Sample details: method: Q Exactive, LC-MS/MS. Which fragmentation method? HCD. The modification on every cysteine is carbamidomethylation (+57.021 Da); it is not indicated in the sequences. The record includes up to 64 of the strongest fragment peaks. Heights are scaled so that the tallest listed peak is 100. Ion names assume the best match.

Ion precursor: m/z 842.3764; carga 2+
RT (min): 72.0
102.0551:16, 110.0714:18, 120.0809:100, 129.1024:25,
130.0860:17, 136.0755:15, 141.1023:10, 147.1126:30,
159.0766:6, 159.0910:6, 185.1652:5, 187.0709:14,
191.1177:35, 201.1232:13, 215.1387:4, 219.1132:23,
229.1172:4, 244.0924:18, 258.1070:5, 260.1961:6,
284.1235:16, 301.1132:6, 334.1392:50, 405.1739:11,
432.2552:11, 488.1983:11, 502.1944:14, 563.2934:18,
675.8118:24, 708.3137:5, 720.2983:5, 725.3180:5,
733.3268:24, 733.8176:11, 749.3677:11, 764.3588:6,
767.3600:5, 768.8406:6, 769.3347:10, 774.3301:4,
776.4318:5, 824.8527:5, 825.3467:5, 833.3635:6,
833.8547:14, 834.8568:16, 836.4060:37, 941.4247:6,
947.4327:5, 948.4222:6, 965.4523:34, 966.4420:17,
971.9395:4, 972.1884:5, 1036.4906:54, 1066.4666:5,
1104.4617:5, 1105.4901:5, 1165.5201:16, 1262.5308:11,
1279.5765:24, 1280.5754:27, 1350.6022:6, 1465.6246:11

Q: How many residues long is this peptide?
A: A total of 14 residues.

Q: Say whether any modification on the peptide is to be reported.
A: Nope.

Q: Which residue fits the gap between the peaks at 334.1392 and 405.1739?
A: Gap: 71.0347 | Match: alanine (A) | Residue mass: 71.0371

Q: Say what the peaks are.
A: 120.0809 = imm(F); 1036.4906 = y8; 334.1392 = b3; 836.4060 = y6; 191.1177 = a2; 965.4523 = y7; 147.1126 = y1; 1280.5754 = y10 isotope; 129.1024 = y1-H2O; 733.3268 = y12^2; 1279.5765 = y10; 675.8118 = y11^2; 219.1132 = b2; 244.0924 = internal NE; 563.2934 = y4; 130.0860 = y1-NH3; 1165.5201 = y9; 102.0551 = imm(E); 187.0709 = internal AD; 502.1944 = b5-NH3; 833.8547 = precursor-NH3^2; 432.2552 = y3; 749.3677 = y5; 405.1739 = b4; 1465.6246 = y12; 1262.5308 = y10-NH3; 769.3347 = b13^2; 159.0910 = imm(W); 1350.6022 = y11; 768.8406 = y13^2; 301.1132 = internal DAN; 833.3635 = precursor-H2O^2; 948.4222 = y7-NH3; 159.0766 = internal AD-CO; 947.4327 = y7-H2O; 258.1070 = internal ADA

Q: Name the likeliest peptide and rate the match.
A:
* FADANEAESWMREK	99%

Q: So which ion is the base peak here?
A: The ion imm(F) gives the peak at m/z 120.0809; it corresponds to the immonium ion of phenylalanine.

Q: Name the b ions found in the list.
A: b2, b3, b4 and b13.

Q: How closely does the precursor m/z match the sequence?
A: From the calculated m/z, 842.3752, an error of +1.4 ppm follows.

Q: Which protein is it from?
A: Spectrin alpha chain, non-erythrocytic 1 (SPTAN1, Q13813), residues 896 to 909.